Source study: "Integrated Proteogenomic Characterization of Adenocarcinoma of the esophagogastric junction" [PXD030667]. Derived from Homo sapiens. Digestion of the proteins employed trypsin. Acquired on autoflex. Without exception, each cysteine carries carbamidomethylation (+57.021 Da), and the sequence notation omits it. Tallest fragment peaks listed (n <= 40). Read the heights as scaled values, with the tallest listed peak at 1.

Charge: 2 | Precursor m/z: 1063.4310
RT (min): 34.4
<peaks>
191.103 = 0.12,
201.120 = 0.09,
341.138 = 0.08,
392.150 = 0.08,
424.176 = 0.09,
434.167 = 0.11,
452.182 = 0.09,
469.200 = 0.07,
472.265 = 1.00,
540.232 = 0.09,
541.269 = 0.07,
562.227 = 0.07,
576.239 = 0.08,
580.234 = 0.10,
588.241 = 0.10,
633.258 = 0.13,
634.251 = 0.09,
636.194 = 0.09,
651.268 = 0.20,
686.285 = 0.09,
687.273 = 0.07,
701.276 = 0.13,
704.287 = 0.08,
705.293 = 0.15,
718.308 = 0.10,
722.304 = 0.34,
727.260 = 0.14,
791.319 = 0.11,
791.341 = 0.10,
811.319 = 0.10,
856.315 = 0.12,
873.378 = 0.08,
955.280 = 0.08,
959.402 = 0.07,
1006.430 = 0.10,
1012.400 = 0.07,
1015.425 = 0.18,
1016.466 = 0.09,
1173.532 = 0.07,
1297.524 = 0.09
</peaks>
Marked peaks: 722.304 b8; 651.268 b7; 705.293 b8-NH3; 633.258 b7-H2O; 191.103 y2; 434.167 b5-H2O; 811.319 y8-H2O; 791.341 b9-H2O; 580.234 b6; 452.182 b5; 634.251 b7-NH3; 1297.524 b14; 704.287 b8-H2O; 562.227 b6-H2O
Likeliest peptide: GGSYSQAASSN(deam)SAQGSDVS(ph)LTA
ID confidence: 50%
Other possibilities: GGSYSQAASSNSAQ(deam)GSDVS(ph)LTA 15%; GGSYSQAASSNSAQGSDVS(ph)LTA isolated at M+1 10%; GGSYSQAASSNSAQGS(ph)DVSLTA isolated at M+1 5%
Species: Homo sapiens | Observed mass: 2124.847 Da